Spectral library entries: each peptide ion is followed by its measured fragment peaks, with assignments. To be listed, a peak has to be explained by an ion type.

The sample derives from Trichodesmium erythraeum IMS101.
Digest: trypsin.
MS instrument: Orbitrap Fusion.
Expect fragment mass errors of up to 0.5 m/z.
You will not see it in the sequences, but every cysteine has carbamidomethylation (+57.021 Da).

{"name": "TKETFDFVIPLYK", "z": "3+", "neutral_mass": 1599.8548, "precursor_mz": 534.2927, "peaks": {"129.1": [144, "y1-H2O"],"136.1": [54, "Y immonium"],"147.1": [79, "y1"],"213.1": [58, "b2-NH3"],"310.1": [239, "y2"],"359.2": [71, "b3"],"423.3": [73, "y3"],"435.2": [132, "b7++"],"460.3": [51, "b4"],"520.2": [999, "y4"],"589.3": [81, "b5-H2O"],"607.3": [52, "b5"],"633.4": [174, "y5"],"722.3": [245, "b6"],"723.3": [129, "b6 isotope"],"732.4": [91, "y6"],"733.4": [50, "y6 isotope"],"869.3": [130, "b7"],"870.3": [48, "b7 isotope"],"968.4": [44, "b8"]}}
Certainty: very high